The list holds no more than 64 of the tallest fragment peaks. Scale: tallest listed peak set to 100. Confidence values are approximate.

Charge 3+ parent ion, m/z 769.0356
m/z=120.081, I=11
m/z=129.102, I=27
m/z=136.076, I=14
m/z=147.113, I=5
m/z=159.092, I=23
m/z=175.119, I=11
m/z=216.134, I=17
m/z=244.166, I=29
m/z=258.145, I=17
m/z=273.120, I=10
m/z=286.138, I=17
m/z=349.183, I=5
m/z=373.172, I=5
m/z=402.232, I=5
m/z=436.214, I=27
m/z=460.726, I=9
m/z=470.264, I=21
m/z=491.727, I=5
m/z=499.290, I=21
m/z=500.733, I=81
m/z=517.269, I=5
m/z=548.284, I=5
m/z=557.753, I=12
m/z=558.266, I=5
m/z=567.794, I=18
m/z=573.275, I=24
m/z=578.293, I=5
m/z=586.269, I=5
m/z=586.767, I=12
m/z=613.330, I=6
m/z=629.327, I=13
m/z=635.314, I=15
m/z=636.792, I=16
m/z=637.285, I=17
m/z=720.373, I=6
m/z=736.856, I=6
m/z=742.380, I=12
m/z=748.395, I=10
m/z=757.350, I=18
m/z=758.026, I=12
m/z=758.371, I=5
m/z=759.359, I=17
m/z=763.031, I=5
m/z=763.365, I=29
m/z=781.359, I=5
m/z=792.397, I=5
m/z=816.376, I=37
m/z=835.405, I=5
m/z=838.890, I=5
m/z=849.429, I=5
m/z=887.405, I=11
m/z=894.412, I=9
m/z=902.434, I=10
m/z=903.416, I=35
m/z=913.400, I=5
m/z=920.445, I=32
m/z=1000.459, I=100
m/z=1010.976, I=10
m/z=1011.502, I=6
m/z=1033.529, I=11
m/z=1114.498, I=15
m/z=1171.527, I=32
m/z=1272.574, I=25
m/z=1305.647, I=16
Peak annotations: immonium Y at 136.076, immonium W at 159.092, y1 at 175.119, internal SK at 216.134, a3 at 258.145, internal TGN at 273.120, b3 at 286.138, y3 at 349.183, b4 at 373.172, y4 at 436.214, b10++ at 460.726, y9-H2O++ at 491.727, y9++ at 500.733, b11++ at 517.269, y10++ at 557.753, b12++ at 567.794, y5 at 573.275, y11++ at 586.269, b7 at 629.327, y12++ at 636.792, b16-NH3++ at 736.856, y15++ at 757.350, y6 at 759.359, p-H2O+++ at 763.031, p-NH3+++ at 763.365, b8 at 792.397, y7 at 816.376, y16++ at 838.890, y18-NH3++ at 894.412, b10-H2O at 902.434, y8 at 903.416, b10 at 920.445, y9 at 1000.459, b11 at 1033.529, y10 at 1114.498, y11 at 1171.527, y12 at 1272.574, b14 at 1305.647
Best candidate: (ac)-SGVSKGAYAGITGNPSGWHSSSR 99%
Modified residues: acetylation on the N-terminus; Calculated mass: 2304.0883 Da; Error: -1.5 ppm; Bond coverage: 16 of 22; Protein match: Vasculin-like protein 1 (GPBP1L1, Q9HC44); Position in protein: 79-101; Protein's organism: Homo sapiens; Measured neutral mass: 2304.085 Da; Order taken from the database: S1-V3, K5-A7, A9-G10

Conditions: Sample organism: Homo sapiens. Fragmentation type: HCD.